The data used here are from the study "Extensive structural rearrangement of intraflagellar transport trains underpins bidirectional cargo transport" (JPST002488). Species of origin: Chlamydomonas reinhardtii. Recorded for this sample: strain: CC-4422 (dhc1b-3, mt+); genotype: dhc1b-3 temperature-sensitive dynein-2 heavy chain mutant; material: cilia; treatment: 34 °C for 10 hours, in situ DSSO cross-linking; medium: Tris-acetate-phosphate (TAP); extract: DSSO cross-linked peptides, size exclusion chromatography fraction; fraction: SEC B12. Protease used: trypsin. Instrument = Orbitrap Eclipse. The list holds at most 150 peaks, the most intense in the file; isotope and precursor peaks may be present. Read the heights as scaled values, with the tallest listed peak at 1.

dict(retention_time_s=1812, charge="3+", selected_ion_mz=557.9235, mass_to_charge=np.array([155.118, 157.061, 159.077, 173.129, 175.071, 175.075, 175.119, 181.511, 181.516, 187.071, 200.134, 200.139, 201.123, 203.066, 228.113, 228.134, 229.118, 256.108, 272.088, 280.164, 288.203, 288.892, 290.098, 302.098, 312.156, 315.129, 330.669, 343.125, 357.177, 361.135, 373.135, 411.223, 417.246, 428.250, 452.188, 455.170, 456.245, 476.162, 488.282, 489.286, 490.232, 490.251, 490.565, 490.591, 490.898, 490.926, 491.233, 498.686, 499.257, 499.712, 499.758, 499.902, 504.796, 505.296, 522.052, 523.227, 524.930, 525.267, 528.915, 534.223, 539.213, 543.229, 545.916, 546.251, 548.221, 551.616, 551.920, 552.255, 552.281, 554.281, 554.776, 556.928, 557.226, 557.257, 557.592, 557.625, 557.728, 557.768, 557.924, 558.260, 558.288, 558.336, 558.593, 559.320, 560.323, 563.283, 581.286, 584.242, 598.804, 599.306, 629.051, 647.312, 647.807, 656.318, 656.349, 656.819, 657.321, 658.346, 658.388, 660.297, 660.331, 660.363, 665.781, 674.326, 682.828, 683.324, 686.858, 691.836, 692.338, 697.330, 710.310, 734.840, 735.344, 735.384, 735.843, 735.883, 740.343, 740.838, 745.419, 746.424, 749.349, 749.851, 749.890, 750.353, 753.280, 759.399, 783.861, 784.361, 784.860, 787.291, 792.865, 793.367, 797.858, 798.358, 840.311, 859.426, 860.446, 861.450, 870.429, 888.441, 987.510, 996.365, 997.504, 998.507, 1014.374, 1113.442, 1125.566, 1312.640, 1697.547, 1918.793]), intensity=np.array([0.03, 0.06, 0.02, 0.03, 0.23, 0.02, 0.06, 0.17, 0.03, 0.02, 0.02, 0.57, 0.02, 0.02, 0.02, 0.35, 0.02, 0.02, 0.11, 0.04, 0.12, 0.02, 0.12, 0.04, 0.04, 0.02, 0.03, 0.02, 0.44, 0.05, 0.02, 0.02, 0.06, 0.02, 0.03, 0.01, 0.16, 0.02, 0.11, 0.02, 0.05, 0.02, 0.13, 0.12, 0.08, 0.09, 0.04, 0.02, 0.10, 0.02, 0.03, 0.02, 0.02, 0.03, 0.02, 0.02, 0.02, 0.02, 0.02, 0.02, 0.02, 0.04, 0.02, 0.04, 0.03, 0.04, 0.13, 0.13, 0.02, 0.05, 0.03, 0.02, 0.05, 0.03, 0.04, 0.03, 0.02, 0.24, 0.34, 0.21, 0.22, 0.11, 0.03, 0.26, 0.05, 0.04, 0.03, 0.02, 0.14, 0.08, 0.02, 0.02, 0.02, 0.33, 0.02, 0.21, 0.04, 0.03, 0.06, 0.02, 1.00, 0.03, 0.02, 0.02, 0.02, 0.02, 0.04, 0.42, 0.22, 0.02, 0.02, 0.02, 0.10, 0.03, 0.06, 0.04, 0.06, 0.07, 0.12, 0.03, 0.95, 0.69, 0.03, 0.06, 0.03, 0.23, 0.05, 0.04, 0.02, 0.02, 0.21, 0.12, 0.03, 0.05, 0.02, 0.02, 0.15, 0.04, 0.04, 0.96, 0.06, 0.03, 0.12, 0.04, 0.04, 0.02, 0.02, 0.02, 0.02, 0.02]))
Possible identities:
* SSDADAQHDSVAAELR (99%)
Molecular formula: C66H106N22O29
Calculated mass: 1670.7496 Da
Matched intensity: 49%
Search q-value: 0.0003
Measured neutral mass: 1670.749 Da
Peak identities: {"157.061": "b2-H2O", "159.077": "int. DA-CO", "175.071": "b2", "175.119": "y1", "187.071": "int. DA", "203.066": "int. SD", "272.088": "b3-H2O", "280.164": "y5++", "288.203": "y2", "290.098": "b3", "302.098": "int. DAD", "315.129": "int. DAQ", "343.125": "b4-H2O", "361.135": "b4", "373.135": "int. DADA", "417.246": "y3", "452.188": "int. DAQH", "455.170": "b9-H2O++", "476.162": "b5", "488.282": "y4", "489.286": "y4 isotope", "490.251": "y9-H2O++", "498.686": "b10-H2O++", "499.257": "y9++", "499.758": "y9++ isotope", "499.902": "y14+++", "528.915": "y15+++", "548.221": "b11-H2O++", "551.920": "prec-H2O+++", "552.255": "prec-H2O+++ isotope", "554.281": "y10-H2O++", "557.924": "prec+++", "558.260": "prec+++ isotope", "558.593": "prec+++ 2nd isotope", "563.283": "y10++", "598.804": "y11++", "599.306": "y11++ isotope", "647.312": "y12-H2O++", "656.318": "y12++", "656.819": "y12++ isotope", "657.321": "y12++ 2nd isotope", "658.388": "y6", "682.828": "y13-H2O++", "683.324": "y13-H2O++ isotope", "691.836": "y13++", "692.338": "y13++ isotope", "740.343": "y14-H2O++", "740.838": "y14-NH3++", "745.419": "y7", "746.424": "y7 isotope", "749.349": "y14++", "749.851": "y14++ isotope", "750.353": "y14++ 2nd isotope", "783.861": "y15-H2O++", "784.361": "y15-H2O++ isotope", "784.860": "y15-H2O++ 2nd isotope", "792.865": "y15++", "793.367": "y15++ isotope", "860.446": "y8", "861.450": "y8 isotope", "996.365": "b10-H2O", "997.504": "y9", "998.507": "y9 isotope", "1014.374": "b10", "1113.442": "b11", "1125.566": "y10"}